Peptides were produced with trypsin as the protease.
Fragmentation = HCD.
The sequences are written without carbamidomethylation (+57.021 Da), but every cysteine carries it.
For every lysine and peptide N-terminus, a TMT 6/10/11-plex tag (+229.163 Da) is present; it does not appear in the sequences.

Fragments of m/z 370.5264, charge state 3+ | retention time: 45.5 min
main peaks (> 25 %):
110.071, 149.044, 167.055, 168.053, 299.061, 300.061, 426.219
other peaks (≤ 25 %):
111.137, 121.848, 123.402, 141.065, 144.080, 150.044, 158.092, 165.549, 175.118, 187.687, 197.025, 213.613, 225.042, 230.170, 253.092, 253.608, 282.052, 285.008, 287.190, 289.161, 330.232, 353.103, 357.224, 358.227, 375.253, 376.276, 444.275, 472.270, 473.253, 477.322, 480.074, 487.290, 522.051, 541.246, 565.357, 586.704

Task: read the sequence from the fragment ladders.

Precursor: m/z 370.5264; charge: 3+; neutral mass: 1108.557 Da.

y series, reading in from the C-terminus, initial value water plus a proton (19.018):
y1 175.118: +156.100 = R
y2 289.161: +114.043 = N
y3 426.219: +137.058 = H
y4 541.246: +115.027 = D
MH+ exceeds the last y ion by 568.32, corresponding to an open gap

b series, read from the N-terminus, starting from a proton (1.007):
b1 287.190: +286.183 = G with the terminal +229.16
b2 358.227: +71.037 = A
b3 472.270: +114.043 = N

Joining the ladders at b 472.270 and y 541.246: 97.06 = P

The peptide that matches is GANPDHNR, with a calculated mass of 1108.558 Da.

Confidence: 99%
Explained peaks: 110.071 = imm. H; 158.092 = y1-NH3; 175.118 = y1; 213.613 = y3^2; 230.170 = whole tag; 287.190 = b1; 289.161 = y2; 330.232 = a2; 358.227 = b2; 426.219 = y3; 444.275 = a3; 472.270 = b3; 541.246 = y4